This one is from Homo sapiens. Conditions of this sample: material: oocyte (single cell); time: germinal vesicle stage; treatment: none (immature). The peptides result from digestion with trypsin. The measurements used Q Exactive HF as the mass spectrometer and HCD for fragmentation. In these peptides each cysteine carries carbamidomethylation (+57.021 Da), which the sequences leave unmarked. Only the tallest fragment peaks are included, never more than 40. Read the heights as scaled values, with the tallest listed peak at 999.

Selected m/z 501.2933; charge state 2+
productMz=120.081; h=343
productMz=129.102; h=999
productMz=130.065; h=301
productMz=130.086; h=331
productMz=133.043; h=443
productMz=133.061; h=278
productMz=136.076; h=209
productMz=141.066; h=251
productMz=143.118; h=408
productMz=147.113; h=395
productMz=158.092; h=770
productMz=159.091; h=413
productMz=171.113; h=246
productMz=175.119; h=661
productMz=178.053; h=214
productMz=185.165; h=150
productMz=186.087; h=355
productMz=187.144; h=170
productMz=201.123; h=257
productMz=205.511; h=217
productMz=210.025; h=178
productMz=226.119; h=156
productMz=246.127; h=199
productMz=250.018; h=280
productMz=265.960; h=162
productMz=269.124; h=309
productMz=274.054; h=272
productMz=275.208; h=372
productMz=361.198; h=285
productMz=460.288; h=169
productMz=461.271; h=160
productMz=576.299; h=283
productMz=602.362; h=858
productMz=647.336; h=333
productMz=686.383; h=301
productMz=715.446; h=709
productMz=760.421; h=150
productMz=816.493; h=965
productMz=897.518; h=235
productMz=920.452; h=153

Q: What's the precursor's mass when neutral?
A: M = (m/z − 1.00728) × 2 = 1000.572 Da.

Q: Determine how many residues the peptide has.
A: 9 residues.

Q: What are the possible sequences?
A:
  NATLSQVLR (prob. 99%)

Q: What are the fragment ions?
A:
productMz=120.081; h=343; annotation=unknown
productMz=129.102; h=999; annotation=unknown
productMz=130.065; h=301; annotation=unknown
productMz=130.086; h=331; annotation=unknown
productMz=133.043; h=443; annotation=unknown
productMz=133.061; h=278; annotation=unknown
productMz=136.076; h=209; annotation=unknown
productMz=141.066; h=251; annotation=unknown
productMz=143.118; h=408; annotation=unknown
productMz=147.113; h=395; annotation=unknown
productMz=158.092; h=770; annotation=a2
productMz=159.091; h=413; annotation=unknown
productMz=171.113; h=246; annotation=unknown
productMz=175.119; h=661; annotation=y1
productMz=178.053; h=214; annotation=unknown
productMz=185.165; h=150; annotation=unknown
productMz=186.087; h=355; annotation=b2
productMz=187.144; h=170; annotation=unknown
productMz=201.123; h=257; annotation=unknown
productMz=205.511; h=217; annotation=unknown
productMz=210.025; h=178; annotation=unknown
productMz=226.119; h=156; annotation=unknown
productMz=246.127; h=199; annotation=unknown
productMz=250.018; h=280; annotation=unknown
productMz=265.960; h=162; annotation=unknown
productMz=269.124; h=309; annotation=b3-H2O
productMz=274.054; h=272; annotation=unknown
productMz=275.208; h=372; annotation=unknown
productMz=361.198; h=285; annotation=unknown
productMz=460.288; h=169; annotation=unknown
productMz=461.271; h=160; annotation=unknown
productMz=576.299; h=283; annotation=unknown
productMz=602.362; h=858; annotation=y5
productMz=647.336; h=333; annotation=unknown
productMz=686.383; h=301; annotation=unknown
productMz=715.446; h=709; annotation=y6
productMz=760.421; h=150; annotation=unknown
productMz=816.493; h=965; annotation=y7
productMz=897.518; h=235; annotation=unknown
productMz=920.452; h=153; annotation=unknown